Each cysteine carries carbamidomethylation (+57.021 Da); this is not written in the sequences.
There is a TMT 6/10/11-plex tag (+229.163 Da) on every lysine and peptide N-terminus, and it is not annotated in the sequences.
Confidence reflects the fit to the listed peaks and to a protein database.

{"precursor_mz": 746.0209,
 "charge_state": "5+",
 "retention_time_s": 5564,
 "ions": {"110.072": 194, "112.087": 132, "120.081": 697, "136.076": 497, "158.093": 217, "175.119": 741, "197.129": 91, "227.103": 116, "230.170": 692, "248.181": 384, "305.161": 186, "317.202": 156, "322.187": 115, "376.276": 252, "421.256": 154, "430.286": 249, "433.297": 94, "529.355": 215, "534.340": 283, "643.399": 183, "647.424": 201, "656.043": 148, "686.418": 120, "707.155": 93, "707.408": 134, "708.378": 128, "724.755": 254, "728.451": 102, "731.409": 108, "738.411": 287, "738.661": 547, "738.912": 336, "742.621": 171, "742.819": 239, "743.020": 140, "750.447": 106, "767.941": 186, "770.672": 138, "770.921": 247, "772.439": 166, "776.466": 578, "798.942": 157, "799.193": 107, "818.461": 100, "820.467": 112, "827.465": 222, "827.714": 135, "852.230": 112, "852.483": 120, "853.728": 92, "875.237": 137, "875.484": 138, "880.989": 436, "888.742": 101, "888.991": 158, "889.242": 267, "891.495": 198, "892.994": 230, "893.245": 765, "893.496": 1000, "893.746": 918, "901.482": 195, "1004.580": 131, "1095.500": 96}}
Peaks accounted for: {"112.087": "imm. R-NH3", "120.081": "imm. F", "136.076": "imm. Y", "158.093": "y(1)-NH3", "175.119": "y(1)", "227.103": "internal PE", "230.170": "intact tag", "305.161": "y(2)-NH3", "317.202": "b(1)", "322.187": "y(2)", "421.256": "y(3)", "430.286": "b(2)", "529.355": "b(3)", "534.340": "y(4)", "643.399": "b(4)", "647.424": "y(5)", "656.043": "b(12)^3+", "686.418": "b(8)^2+", "728.451": "internal ELKQ", "731.409": "b(14)^3+", "742.621": "precursor-NH3^5+", "742.819": "precursor-NH3^5+ M+1", "743.020": "precursor-NH3^5+ M+2", "750.447": "b(9)^2+", "767.941": "y(12)^2+", "772.439": "b(5)", "776.466": "y(6)", "880.989": "y(14)^2+", "891.495": "y(7)", "901.482": "b(6)", "1004.580": "y(8)"}
What it could be:
1. SLVNEELKQYFRPEFLNRLDEIIVFR [99%]
Modifications: only the fixed ones; Chemical formula: C167[13C]8H275N41[15N]2O46; Calculated monoisotopic mass: 3725.0710 Da; Precursor mass error: -0.8 ppm; Backbone bonds with an ion: 18 of 25; Protein match: ATPase (Synpcc7942_0260, Q31RM7); Location: 693-718; Precursor neutral mass: 3725.068 Da

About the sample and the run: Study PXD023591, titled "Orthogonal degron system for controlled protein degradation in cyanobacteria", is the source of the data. The sample analysed here came from Synechococcus elongatus PCC 7942 = FACHB-805. Experimental condition: strain: PCC 7942; method: TMT labelling, nanoLC-MS/MS Q Exactive HF-X, HCD DDA; mixed conditions: uninduced, 2 h induced, 4 h induced degron system (3 replicates each). Proteolysis: trypsin.